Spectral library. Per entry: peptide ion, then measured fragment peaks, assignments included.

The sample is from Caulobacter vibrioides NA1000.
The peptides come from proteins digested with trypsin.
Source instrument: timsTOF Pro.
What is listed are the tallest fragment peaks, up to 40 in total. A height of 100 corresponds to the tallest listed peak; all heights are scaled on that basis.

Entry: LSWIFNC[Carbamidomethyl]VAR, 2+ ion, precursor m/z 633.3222
246.184 | 5.80
247.156 | 4.79
256.107 | 4.74
272.166 | 7.91
272.175 | 22.45
274.122 | 19.60
314.579 | 5.18
353.622 | 4.51
369.188 | 37.94 b3-H2O
387.201 | 18.88 b3
430.221 | 4.51
450.211 | 4.40
463.174 | 4.40
472.293 | 9.86 a4
500.278 | 5.80 b4
504.734 | 4.07
505.253 | 8.69 y4
511.251 | 4.96
533.263 | 8.14 y8 2+
533.661 | 4.29
547.217 | 7.35
547.757 | 6.13
548.312 | 4.23
561.216 | 5.35
569.696 | 4.62
576.782 | 5.80 y9 2+
610.315 | 5.18
615.804 | 6.02
619.297 | 38.72 y5
766.367 | 100.00 y6
767.331 | 4.23
768.359 | 6.80
769.373 | 4.90
879.449 | 70.70 y7
879.482 | 5.80
964.384 | 45.12
1048.502 | 25.07 y8-NH3
1065.530 | 20.95 y8
1152.557 | 6.02 y9
1154.568 | 5.40
Match probability: 0.99

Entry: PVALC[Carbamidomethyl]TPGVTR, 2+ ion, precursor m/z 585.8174
268.171 | 3.27 b3
307.141 | 2.21
353.258 | 3.33
355.203 | 2.24
370.714 | 3.27
382.251 | 2.21
396.615 | 2.94
396.697 | 1.88
428.200 | 2.28
458.669 | 3.70
463.205 | 1.95
469.270 | 2.44
472.218 | 1.95 internal-LC[Carbamidomethyl]TP
473.874 | 3.27
487.187 | 4.92
509.196 | 2.84
529.311 | 10.52 y5
535.714 | 1.95
539.705 | 1.98
544.590 | 2.97
555.240 | 1.91
571.646 | 2.57
574.250 | 3.59
587.772 | 10.89
620.739 | 2.74
630.351 | 11.78 y6
636.703 | 3.07
642.335 | 5.44 b6
707.511 | 2.90
751.380 | 2.24
756.184 | 1.95
770.859 | 3.83
783.861 | 2.14
790.380 | 8.61 y7
791.392 | 8.91
828.283 | 2.74
853.265 | 1.98
903.465 | 19.53 y8
974.504 | 23.52 y9
1170.625 | 100.00 parent
Match probability: 0.99

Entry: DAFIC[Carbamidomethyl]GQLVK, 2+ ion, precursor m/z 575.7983
233.164 | 1.92
261.151 | 1.65
283.083 | 1.52
288.133 | 3.57
289.114 | 3.03
299.167 | 2.91
306.141 | 6.38 a3
313.225 | 2.03
334.136 | 15.38 b3
346.113 | 6.90
359.265 | 5.31 y3
409.230 | 4.82 y7 2+
419.229 | 2.19
431.206 | 1.85
447.235 | 3.30
448.163 | 1.90
459.201 | 10.86 internal-IC[Carbamidomethyl]GQ
465.189 | 1.58
485.791 | 2.91
487.330 | 1.40
516.247 | 1.85
530.273 | 1.76
544.344 | 27.32 y5
558.269 | 4.88
572.284 | 1.40
606.268 | 1.88
613.362 | 2.28
643.361 | 1.72
671.355 | 2.17
687.344 | 6.04 y6-NH3
702.331 | 2.65
704.374 | 100.00 y6
705.430 | 1.85
800.436 | 1.47 y7-NH3
817.426 | 1.51
817.458 | 60.25 y7
818.431 | 2.69
828.439 | 3.28
905.417 | 3.14 b8
964.528 | 16.05 y8
Match probability: 0.99